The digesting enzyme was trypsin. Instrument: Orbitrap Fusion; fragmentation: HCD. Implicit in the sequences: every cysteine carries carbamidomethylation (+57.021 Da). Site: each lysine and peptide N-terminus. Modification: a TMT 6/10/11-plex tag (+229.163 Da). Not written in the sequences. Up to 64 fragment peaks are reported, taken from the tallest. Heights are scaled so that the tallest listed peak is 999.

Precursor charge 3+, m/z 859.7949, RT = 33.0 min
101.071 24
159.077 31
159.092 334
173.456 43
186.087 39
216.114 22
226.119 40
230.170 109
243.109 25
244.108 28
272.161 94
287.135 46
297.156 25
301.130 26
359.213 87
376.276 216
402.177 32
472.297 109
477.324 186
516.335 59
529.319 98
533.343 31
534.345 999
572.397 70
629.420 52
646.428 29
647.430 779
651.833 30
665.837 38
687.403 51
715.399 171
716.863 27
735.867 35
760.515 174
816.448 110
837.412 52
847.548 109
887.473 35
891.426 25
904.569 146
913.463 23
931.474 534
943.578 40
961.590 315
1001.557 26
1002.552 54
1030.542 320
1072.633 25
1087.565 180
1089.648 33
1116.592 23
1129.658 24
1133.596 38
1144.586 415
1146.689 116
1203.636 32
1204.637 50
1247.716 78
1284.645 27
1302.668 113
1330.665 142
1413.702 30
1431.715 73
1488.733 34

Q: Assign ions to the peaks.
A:
m/z 376.28: y1
m/z 477.32: y2
m/z 534.35: y3
m/z 647.43: y4
m/z 760.52: y5
m/z 847.55: y6
m/z 904.57: y7
m/z 961.59: y8
m/z 1089.65: y9
m/z 1247.72: y11
m/z 359.21: b1
m/z 472.30: b2
m/z 529.32: b3
m/z 715.40: b4
m/z 816.45: b5
m/z 931.47: b6
m/z 1030.54: b7
m/z 1087.57: b8
m/z 1144.59: b9
m/z 1330.67: b10
m/z 1431.72: b11
m/z 1488.73: b12
m/z 516.34: y3-H2O
m/z 629.42: y4-H2O
m/z 943.58: y8-H2O
m/z 913.46: b6-H2O
m/z 1413.70: b11-H2O
m/z 687.40: a4
m/z 1002.55: a7
m/z 1116.59: a9
m/z 1302.67: a10
m/z 159.08: TG internal
m/z 186.09: GQ internal
m/z 216.11: GW-CO internal
m/z 243.11: GQG internal
m/z 244.11: GW internal
m/z 272.16: LGT internal
m/z 287.14: TGQ internal
m/z 301.13: GGW internal
m/z 402.18: GGWT internal
m/z 101.07: imm. Q
m/z 159.09: imm. W
m/z 230.17: whole tag

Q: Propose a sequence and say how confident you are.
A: {"EIGWTDVGGWTGQGGSILGTK": "99%"}

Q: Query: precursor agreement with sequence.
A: A theoretical m/z of 859.7953 puts the error at -0.5 ppm.